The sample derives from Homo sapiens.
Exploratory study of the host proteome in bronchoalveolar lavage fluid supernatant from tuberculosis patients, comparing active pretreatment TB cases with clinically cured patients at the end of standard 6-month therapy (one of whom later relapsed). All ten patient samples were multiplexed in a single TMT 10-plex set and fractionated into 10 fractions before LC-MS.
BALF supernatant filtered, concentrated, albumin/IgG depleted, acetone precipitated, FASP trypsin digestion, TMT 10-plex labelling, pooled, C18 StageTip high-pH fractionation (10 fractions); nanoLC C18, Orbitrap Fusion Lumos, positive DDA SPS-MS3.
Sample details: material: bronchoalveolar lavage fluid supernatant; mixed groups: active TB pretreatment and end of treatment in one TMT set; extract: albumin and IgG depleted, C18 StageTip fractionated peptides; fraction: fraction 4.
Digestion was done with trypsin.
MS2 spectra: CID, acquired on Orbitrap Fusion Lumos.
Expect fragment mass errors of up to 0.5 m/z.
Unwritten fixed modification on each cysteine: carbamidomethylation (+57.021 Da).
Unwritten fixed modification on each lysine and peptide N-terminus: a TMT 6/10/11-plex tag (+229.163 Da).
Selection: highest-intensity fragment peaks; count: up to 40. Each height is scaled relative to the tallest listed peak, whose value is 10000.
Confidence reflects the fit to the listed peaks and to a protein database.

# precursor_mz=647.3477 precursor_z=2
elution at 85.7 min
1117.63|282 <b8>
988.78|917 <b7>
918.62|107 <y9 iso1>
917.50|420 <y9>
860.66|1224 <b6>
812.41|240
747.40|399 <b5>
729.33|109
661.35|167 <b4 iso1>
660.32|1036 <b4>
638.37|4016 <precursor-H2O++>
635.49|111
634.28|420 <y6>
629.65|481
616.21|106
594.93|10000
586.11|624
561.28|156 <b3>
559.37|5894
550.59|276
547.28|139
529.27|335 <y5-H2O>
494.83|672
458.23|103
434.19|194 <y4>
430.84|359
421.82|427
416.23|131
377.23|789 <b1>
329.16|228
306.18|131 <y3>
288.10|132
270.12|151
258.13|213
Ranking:
1. FPSVSLQEAS [99%]
Precursor mass error: -0.5 ppm; Bond coverage: 7 of 9; Termini: one end was not made by the enzyme; Order not fixed by the main ion series: P2-S3, A9-S10